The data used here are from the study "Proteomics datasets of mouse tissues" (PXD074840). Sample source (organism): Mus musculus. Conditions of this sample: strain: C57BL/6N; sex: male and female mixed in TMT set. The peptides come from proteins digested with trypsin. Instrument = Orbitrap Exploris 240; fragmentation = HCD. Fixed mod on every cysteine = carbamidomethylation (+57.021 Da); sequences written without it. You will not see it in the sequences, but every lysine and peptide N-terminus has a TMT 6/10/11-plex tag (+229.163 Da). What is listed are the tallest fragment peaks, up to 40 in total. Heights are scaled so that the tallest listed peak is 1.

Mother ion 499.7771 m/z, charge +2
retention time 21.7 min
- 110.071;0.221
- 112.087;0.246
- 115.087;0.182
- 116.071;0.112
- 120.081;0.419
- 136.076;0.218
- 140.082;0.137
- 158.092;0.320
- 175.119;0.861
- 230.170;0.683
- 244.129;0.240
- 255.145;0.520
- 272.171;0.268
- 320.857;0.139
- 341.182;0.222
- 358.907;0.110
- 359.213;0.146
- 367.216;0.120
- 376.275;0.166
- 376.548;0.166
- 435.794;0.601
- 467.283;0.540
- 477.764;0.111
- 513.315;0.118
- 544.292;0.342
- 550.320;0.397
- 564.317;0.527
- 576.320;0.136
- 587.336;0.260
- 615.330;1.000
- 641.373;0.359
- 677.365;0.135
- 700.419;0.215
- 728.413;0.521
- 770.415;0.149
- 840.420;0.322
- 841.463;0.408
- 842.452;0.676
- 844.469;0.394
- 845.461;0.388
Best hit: SSATTFR
Probability correct: 90%
Modifications: only the fixed ones
Chemical formula: C40[13C]4H72N11[15N]O14
Precursor error: +0.1 ppm
Backbone bonds with an ion: 3 of 6
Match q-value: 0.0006
Order not shown by the fragments: S1-T4
Marked peaks: 175.12 y1 +R | 576.32 b4 | 677.37 b5 +T | 158.09 y1-NH3 | 112.09 immonium R-NH3 | 120.08 immonium F | 230.17 cleaved tag